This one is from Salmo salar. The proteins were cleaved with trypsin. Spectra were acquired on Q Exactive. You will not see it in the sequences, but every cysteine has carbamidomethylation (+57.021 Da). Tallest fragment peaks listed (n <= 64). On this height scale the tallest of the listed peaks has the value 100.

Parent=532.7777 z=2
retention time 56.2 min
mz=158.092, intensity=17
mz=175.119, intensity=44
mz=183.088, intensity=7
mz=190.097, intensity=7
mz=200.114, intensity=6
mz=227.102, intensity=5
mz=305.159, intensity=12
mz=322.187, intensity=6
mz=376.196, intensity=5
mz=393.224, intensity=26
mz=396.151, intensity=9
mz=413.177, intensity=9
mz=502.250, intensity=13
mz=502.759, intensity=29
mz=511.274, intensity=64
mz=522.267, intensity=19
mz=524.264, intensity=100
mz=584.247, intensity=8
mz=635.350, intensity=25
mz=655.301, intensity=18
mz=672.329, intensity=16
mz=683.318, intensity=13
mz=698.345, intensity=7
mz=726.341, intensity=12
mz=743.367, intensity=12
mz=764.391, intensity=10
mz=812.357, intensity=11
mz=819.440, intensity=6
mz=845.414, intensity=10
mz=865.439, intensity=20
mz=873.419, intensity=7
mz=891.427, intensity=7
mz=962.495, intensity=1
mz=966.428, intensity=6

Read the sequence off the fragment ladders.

The neutral mass of the precursor (m/z 532.7777, 2+) is 1063.541 Da.

y fragments, read from the C-terminus, starting with one water and one proton (19.018):
y1 175.119: +156.101 = R
y2 322.187: +147.068 = F
y3 393.224: +71.037 = A
y4 522.267: +129.043 = E
y5 635.350: +113.083 = L/I
y6 764.391: +129.041 = E
y7 865.439: +101.048 = T
Remainder from the last y ion to MH+: 199.11 = possibly A + Q (order not shown)

From a start of one proton (1.007), the b ions read from the N-terminal end:
b? 200.114: +199.107 = possibly A + Q (order not shown)
b? 672.329: +472.215 = an open gap
b? 743.367: +71.038 = A
MH+ minus water minus the last b ion: 303.17 = possibly F + R (order not shown)

From these steps alone: [gap 199.107]TELEAFR. I and L are not distinguished.

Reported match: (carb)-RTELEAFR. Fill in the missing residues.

199.107 Da is (carb)-R, whose residues add up to 199.107.
Peptide mass: 1063.541 Da (calculated).

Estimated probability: 0.90
Identified fragments:
- 175.119: y1
- 322.187: y2
- 393.224: y3
- 522.267: y4
- 635.350: y5
- 764.391: y6
- 865.439: y7
- 200.114: b1
- 672.329: b5
- 743.367: b6
- 158.092: y1-NH3
- 305.159: y2-NH3
- 376.196: y3-NH3
- 413.177: b3-NH3
- 655.301: b5-NH3
- 726.341: b6-NH3
- 524.264: precursor-NH3++